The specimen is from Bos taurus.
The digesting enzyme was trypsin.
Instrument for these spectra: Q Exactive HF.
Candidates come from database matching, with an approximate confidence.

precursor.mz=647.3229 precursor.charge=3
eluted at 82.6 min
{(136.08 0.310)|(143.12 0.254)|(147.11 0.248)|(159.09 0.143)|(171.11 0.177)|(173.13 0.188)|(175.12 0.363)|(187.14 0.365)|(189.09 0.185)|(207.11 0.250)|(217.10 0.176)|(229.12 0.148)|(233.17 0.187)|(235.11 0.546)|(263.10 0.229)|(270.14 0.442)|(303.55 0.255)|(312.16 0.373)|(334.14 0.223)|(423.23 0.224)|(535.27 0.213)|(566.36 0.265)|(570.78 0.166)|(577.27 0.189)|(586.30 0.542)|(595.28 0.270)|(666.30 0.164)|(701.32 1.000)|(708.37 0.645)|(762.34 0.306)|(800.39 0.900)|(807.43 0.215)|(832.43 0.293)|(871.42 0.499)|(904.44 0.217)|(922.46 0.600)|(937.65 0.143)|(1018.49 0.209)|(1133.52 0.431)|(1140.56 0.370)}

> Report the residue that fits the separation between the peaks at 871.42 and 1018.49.
Gap 147.07: phenylalanine (F), residue mass 147.07.

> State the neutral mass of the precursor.
Subtract 1.00728 from the m/z and multiply the result by 3: 1938.947 Da.

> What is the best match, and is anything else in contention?
Q(deam)RPPDLVDFAVDYFTR
Estimated probability: 95%
Not ruled out: none close

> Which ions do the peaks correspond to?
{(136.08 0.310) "imm Y"|(143.12 0.254) "int. AV-CO"|(147.11 0.248) "unknown"|(159.09 0.143) "unknown"|(171.11 0.177) "int. AV"|(173.13 0.188) "unknown"|(175.12 0.363) "y1"|(187.14 0.365) "unknown"|(189.09 0.185) "unknown"|(207.11 0.250) "unknown"|(217.10 0.176) "unknown"|(229.12 0.148) "int. DL"|(233.17 0.187) "unknown"|(235.11 0.546) "int. DF-CO"|(263.10 0.229) "int. DF"|(270.14 0.442) "unknown"|(303.55 0.255) "unknown"|(312.16 0.373) "unknown"|(334.14 0.223) "int. DFA"|(423.23 0.224) "y3"|(535.27 0.213) "b9 2+"|(566.36 0.265) "unknown"|(570.78 0.166) "b10 2+"|(577.27 0.189) "b5-H2O"|(586.30 0.542) "y4"|(595.28 0.270) "b5"|(666.30 0.164) "unknown"|(701.32 1.000) "y5"|(708.37 0.645) "b6"|(762.34 0.306) "unknown"|(800.39 0.900) "y6"|(807.43 0.215) "b7"|(832.43 0.293) "unknown"|(871.42 0.499) "y7"|(904.44 0.217) "b8-H2O"|(922.46 0.600) "b8"|(937.65 0.143) "unknown"|(1018.49 0.209) "y8"|(1133.52 0.431) "y9"|(1140.56 0.370) "b10"}